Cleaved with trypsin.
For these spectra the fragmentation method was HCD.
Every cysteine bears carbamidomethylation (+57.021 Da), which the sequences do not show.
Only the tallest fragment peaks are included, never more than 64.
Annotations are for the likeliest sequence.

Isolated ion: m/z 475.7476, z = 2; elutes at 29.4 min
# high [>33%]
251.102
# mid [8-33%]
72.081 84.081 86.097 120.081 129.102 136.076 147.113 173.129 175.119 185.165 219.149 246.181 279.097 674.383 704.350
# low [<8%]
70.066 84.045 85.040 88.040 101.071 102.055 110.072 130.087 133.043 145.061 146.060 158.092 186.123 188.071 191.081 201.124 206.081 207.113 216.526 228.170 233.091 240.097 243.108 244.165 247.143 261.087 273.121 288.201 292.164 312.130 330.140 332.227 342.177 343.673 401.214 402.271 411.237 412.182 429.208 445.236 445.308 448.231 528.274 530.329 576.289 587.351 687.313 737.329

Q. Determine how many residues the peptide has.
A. A total of 7 residues.

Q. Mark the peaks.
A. imm V at 72.081; imm Q-17 at 84.045; imm L/I at 86.097; imm Q at 101.071; imm F at 120.081; imm C(cam) at 133.043; y1-17 at 158.092; y1 at 175.119; a2 at 219.149; b2 at 247.143; y2 at 288.201; y3 at 448.231; y4 at 576.289; y5-17 at 687.313; y5 at 704.350

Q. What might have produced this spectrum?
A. FVQQCIR
Confidence in the match: 0.98

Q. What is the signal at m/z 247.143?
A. m/z 247.143 is assigned as b2, that is, the first 2 residues (FV), charge 1+.

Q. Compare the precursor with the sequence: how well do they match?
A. Referenced to the computed m/z of 475.7475, the error is +0.3 ppm.

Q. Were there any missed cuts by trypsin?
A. Missed sites: 0.